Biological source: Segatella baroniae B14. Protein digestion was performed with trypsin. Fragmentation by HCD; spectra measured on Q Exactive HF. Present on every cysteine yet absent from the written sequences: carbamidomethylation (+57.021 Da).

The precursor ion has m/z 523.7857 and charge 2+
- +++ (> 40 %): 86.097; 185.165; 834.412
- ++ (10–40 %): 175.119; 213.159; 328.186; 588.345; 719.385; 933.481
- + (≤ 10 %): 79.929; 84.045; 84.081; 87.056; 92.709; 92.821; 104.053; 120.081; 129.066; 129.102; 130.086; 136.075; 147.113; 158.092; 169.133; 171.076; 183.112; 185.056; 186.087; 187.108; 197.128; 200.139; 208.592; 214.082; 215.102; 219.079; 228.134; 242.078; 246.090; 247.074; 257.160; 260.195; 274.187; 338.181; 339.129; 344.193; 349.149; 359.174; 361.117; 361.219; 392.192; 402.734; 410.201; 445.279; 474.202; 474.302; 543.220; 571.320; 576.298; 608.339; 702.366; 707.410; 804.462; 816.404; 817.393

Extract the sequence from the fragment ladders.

Precursor at m/z 523.7857 and 2+, hence neutral mass 1045.557 Da.

With water plus a proton (19.018) as the starting point, the y ladder from the C-terminus reads:
y1 175.119: +156.101 = R
y2 274.187: +99.068 = V
y3 361.219: +87.032 = S
y4 474.302: +113.083 = L/I
y5 588.345: +114.043 = N
y6 719.385: +131.040 = M
y7 834.412: +115.027 = D
y8 933.481: +99.069 = V
Last y ion to MH+: 113.08 = L/I

Start at 1.007 (a proton) and follow the b series from the N-terminus:
b2 213.159: +212.152 = a gap that could be L/I + V
b3 328.186: +115.027 = D

This spectrum was matched to LVDMNLSVR, which has a computed mass of 1045.559 Da. Telling L from I takes more than these masses.

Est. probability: 99%
Interpreted peaks:
834.41	y7
185.17	a2
86.10	imm(L/I)
719.39	y6
213.16	b2
588.35	y5
328.19	b3
933.48	y8
175.12	y1
361.22	y3
474.30	y4
361.12	int DMN
817.39	y7-NH3
219.08	int DM-CO
104.05	imm(M)
274.19	y2
228.13	int NL
571.32	y5-NH3
816.40	y7-H2O
247.07	int DM
187.11	int SV
215.10	int VD
344.19	y3-NH3
474.20	int DMNL
87.06	imm(N)
257.16	y2-NH3
158.09	y1-NH3
200.14	int NL-CO
246.09	int MN
359.17	int MNL